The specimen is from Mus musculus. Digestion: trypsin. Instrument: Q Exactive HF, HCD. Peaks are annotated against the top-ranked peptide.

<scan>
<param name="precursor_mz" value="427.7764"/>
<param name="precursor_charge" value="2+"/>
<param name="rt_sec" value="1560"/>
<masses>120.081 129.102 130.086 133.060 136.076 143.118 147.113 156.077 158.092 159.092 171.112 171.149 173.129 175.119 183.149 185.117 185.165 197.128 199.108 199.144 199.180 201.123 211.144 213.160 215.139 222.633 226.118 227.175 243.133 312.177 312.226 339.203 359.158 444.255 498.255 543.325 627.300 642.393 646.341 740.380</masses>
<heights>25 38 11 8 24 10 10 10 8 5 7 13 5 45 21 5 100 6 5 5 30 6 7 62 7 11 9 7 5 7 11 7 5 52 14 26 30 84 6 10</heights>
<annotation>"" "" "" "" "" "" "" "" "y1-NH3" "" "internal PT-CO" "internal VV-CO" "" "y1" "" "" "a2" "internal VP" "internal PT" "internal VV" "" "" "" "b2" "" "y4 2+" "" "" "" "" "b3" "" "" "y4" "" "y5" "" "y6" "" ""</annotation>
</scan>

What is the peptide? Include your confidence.
VIVVPTAR 95%

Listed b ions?
b2 and b3.

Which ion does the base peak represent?
The peak at m/z 185.165 belongs to a2, i.e. the first 2 residues (VI), charge 1+, minus CO.